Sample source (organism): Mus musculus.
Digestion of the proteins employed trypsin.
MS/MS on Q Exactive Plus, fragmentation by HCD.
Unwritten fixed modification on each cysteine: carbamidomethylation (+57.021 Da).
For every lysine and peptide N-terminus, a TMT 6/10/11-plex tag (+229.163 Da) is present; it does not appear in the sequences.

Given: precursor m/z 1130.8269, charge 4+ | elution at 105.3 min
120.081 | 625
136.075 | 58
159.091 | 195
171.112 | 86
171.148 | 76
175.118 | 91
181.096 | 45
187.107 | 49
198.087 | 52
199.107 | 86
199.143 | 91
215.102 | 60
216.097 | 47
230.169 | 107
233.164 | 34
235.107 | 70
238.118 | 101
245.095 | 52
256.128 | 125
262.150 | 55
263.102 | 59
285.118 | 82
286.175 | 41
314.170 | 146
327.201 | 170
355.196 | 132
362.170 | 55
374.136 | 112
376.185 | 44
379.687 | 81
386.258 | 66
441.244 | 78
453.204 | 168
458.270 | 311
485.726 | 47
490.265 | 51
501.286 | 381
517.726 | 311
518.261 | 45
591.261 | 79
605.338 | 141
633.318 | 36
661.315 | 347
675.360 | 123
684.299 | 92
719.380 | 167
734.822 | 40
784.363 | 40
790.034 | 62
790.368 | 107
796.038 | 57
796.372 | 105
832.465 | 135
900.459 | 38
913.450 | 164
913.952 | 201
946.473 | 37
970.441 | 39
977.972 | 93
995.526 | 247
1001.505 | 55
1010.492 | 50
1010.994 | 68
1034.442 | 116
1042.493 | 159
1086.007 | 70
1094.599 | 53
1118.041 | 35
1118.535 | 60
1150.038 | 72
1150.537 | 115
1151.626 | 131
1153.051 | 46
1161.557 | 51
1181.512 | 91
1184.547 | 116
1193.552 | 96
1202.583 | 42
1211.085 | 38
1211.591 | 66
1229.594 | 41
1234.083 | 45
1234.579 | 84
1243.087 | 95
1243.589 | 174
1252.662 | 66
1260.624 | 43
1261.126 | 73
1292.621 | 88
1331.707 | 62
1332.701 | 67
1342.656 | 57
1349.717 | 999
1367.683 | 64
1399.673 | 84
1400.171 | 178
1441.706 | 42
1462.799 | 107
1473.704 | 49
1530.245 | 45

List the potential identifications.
{"GVDCPM(ox)EFWTKEESQSVVVDFLLPTGVYLNFPVSR": "99%"}

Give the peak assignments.
* 120.081 = imm. F
* 136.075 = imm. Y
* 159.091 = imm. W
* 171.112 = internal-PT-CO
* 171.148 = internal-VV-CO
* 175.118 = y1
* 181.096 = internal-PT-H2O
* 187.107 = internal-SV
* 198.087 = internal-SQ-H2O
* 199.107 = internal-PT
* 199.143 = internal-VV
* 215.102 = internal-VD
* 216.097 = internal-SQ
* 230.169 = whole tag
* 235.107 = internal-DF-CO
* 238.118 = internal-PTG-H2O
* 245.095 = internal-PM(ox)
* 256.128 = internal-PTG
* 262.150 = y2
* 263.102 = internal-DF
* 286.175 = internal-SVV
* 314.170 = internal-VVD
* 355.196 = internal-PTGV
* 362.170 = internal-VDF
* 374.136 = internal-PM(ox)E
* 376.185 = internal-DFL
* 386.258 = b2
* 441.244 = y4-NH3
* 458.270 = y4
* 490.265 = internal-VYLN
* 501.286 = b3
* 518.261 = internal-PTGVY
* 605.338 = y5
* 633.318 = a4
* 661.315 = b4
* 675.360 = y12(2+)
* 719.380 = y6
* 832.465 = y7
* 913.450 = b11(2+)
* 913.952 = b11(2+)+i
* 970.441 = b7-CH4SO
* 977.972 = b12(2+)
* 995.526 = y8
* 1034.442 = b7
* 1042.493 = b13(2+)
* 1086.007 = b14(2+)
* 1094.599 = y9
* 1150.038 = b15(2+)
* 1150.537 = b15(2+)+i
* 1151.626 = y10
* 1181.512 = b8
* 1184.547 = b16-H2O(2+)
* 1193.552 = b16(2+)
* 1234.083 = b17-H2O(2+)
* 1234.579 = b17-NH3(2+)
* 1243.087 = b17(2+)
* 1243.589 = b17(2+)+i
* 1252.662 = y11
* 1292.621 = b18(2+)
* 1331.707 = y12-H2O
* 1332.701 = y12-NH3
* 1349.717 = y12
* 1399.673 = b20(2+)
* 1400.171 = b20(2+)+i
* 1462.799 = y13

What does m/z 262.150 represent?
The signal at m/z 262.150 is annotated y2: the last 2 residues (SR), charge 1+.